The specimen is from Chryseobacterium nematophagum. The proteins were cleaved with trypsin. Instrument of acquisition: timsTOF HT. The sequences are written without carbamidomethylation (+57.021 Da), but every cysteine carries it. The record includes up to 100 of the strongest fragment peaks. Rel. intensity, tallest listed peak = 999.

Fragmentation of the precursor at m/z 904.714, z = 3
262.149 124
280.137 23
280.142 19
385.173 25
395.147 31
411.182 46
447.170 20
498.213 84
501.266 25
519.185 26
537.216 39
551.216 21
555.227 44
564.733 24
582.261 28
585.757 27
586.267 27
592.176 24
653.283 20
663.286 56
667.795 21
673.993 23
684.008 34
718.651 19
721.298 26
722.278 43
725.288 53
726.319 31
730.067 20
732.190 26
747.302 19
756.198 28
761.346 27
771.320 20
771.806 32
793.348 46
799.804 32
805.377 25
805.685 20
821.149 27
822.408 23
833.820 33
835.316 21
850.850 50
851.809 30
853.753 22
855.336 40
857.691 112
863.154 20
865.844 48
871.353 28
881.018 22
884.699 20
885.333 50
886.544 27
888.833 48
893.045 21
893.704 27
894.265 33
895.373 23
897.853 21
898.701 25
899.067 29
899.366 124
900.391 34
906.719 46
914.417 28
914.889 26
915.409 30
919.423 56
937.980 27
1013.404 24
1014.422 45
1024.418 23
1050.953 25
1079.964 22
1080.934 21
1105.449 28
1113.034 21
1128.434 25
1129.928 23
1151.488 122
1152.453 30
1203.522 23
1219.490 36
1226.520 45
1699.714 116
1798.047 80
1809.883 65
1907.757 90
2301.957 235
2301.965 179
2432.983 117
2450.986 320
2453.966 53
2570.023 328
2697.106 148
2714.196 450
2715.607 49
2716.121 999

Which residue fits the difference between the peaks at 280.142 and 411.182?
Observed 131.040, residue mass 131.040, matched to methionine (M).

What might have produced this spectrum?
AAHMSGHLNHNYNHDKCSCTDSR
ID confidence: 0.99

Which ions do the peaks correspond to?
y2 262.149
b3 280.142
b4 411.182
b5 498.213
b6-H2O 537.216
b6 555.227
y9++ 564.733
b11++ 585.757
y6 725.288
y12++ 771.806
b8 805.377
y7 885.333
y14-NH3++ 888.833
precursor-H2O+++ 898.701
b16++ 914.417
b9 919.423
y8 1013.404
y9 1128.434
y19++ 1151.488
b15 1699.714
y15 1907.757
y19 2301.957
y20 2432.983
b21 2450.986
y21 2570.023

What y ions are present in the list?
y2, y6, y7, y8, y9, y12, y15, y19, y20 and y21.

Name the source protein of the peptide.
TonB C-terminal domain-containing protein (D1631_06030, A0A3M7TFV9), residues 97 to 119; it is shared, with other genes numbering 1.